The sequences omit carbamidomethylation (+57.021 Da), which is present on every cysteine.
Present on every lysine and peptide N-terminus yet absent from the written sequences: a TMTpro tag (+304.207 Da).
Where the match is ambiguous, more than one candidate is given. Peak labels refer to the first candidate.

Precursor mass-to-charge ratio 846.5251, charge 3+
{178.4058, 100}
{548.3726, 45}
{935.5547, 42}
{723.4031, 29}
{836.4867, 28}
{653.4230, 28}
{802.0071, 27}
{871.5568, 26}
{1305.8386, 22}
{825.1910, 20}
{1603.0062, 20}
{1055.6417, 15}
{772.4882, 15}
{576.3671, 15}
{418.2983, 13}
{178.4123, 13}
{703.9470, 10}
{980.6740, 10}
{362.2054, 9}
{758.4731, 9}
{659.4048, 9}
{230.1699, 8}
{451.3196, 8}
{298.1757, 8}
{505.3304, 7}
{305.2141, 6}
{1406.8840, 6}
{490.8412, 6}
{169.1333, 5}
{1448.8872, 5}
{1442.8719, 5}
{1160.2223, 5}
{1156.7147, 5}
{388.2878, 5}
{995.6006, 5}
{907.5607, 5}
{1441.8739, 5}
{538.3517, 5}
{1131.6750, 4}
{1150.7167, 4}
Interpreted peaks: 298.1757 [int PVT], 305.2141 [whole tag], 418.2983 [b1+], 451.3196 [y1+], 490.8412 [y3++], 505.3304 [b2+], 548.3726 [y2+], 576.3671 [b3+], 653.4230 [y6++], 659.4048 [b4-CH4SO+], 703.9470 [y7++], 723.4031 [b4+], 758.4731 [int PEVK], 772.4882 [b5-CH4SO+], 802.0071 [y9++], 825.1910 [precursor-CH4SO+++], 836.4867 [b5+], 871.5568 [b6-CH4SO+], 907.5607 [a6+], 935.5547 [b6+], 980.6740 [y3+], 995.6006 [b13++], 1131.6750 [b8+], 1305.8386 [y6+], 1406.8840 [y7+], 1603.0062 [y9+]
Plausible peptides:
#1 LSAM(ox)LVPVTPEVKPK: near certain, 99%
Modified residues: oxidation on M4
Chemical formula: C98[13C]21H204N20[15N]6O30S
Monoisotopic mass: 2536.5484 Da
Mass error: +2.0 ppm
Matched intensity: 69%
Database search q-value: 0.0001
Protein match: High mobility group nucleosome-binding domain-containing protein 5 (HMGN5, P82970)
Protein positions: 23-37
Species: Homo sapiens

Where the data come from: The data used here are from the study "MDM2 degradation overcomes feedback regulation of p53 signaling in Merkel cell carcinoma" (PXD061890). Species of origin: Homo sapiens. Protein digestion was performed with trypsin. Instrument and fragmentation method: Orbitrap Fusion Lumos, HCD.